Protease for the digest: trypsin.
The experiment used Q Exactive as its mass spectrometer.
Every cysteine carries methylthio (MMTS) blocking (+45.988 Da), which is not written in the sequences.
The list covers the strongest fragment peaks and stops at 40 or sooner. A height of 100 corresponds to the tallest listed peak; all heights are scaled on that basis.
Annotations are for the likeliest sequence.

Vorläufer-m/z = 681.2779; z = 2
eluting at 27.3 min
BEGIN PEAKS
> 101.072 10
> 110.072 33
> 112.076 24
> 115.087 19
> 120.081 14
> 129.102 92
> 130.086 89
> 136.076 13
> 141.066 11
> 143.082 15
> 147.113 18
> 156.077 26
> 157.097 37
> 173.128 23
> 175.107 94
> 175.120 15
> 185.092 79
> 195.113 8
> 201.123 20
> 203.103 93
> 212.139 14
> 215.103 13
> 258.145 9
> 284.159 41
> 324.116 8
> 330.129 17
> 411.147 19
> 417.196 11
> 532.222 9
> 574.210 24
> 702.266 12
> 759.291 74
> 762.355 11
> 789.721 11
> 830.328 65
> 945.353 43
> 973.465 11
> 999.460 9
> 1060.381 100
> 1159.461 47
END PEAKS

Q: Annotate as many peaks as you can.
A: 175.120 (y(1) +R), 324.116 (y(2) +C), 411.147 (y(3) +S), 574.210 (y(4) +Y), 702.266 (y(5) +Q), 759.291 (y(6) +G), 830.328 (y(7) +A), 945.353 (y(8) +D), 1060.381 (y(9) +D), 1159.461 (y(10) +V), 203.103 (b(2) +TT), 417.196 (b(4) +VD), 532.222 (b(5) +D), 185.092 (b(2)-H2O), 284.159 (b(3)-H2O), 175.107 (a(2)), 173.128 (int TV-CO), 201.123 (int TV), 215.103 (int VD), 330.129 (int VDD), 101.072 (immonium Q), 136.076 (immonium Y)

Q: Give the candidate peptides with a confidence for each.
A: TTVDDAGQYSCR
Assignment confidence: near certain